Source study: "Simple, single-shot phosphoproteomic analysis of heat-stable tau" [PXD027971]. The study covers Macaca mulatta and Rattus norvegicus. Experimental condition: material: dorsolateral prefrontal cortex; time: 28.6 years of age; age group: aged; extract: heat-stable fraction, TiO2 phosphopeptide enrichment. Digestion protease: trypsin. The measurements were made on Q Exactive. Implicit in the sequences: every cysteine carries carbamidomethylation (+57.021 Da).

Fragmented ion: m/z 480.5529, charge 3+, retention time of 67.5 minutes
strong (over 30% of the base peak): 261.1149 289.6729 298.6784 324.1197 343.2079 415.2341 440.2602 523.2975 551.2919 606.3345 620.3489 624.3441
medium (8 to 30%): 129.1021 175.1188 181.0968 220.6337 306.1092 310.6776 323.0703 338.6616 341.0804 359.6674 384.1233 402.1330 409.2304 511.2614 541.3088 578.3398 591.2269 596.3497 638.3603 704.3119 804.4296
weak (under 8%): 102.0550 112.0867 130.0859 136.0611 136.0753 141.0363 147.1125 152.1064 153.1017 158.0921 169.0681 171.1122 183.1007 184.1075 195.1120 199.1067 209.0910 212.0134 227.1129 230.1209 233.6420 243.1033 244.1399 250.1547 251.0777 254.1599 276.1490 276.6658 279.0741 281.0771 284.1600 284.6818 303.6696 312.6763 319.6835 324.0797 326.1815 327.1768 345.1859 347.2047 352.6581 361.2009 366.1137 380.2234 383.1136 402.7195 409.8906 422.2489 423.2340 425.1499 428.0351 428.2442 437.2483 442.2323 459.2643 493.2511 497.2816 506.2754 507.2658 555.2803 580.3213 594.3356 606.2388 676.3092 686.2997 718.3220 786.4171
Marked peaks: y4 at 440.2602, b6-H3PO4 at 624.3441, y6-H3PO4 at 620.3489, y3 at 343.2079, y5-H3PO4 at 523.2975, y4 2+ at 220.6337, b6-H2O at 704.3119, y6 2+ at 359.6674, b5-H2O at 591.2269, y6-H3PO4 2+ at 310.6776, y1 at 175.1188, b5-H3PO4 at 511.2614, b3-H3PO4 at 327.1768, y4-NH3 at 423.2340, b6-H3PO4 2+ at 312.6763, b3 at 425.1499, y6 at 718.3220, b6-H2O 2+ at 352.6581, y3-NH3 at 326.1815, y4-H2O at 422.2489, b2-NH3 at 227.1129, b7-H3PO4 2+ at 361.2009, b2 at 244.1399, y1-NH3 at 158.0921, y9-H3PO4 2+ at 459.2643, R-NH3 immonium at 112.0867
Peptide matches: {"SRT(ph)PSLPT(ph)PPAR": "80%", "SRTPS(ph)LPT(ph)PPAR": "15%"}
Protein match: Microtubule-associated protein tau (MAPT, P57786) | Protein positions: 228-239 | Species: Macaca mulatta | Observed mass: 1438.637 Da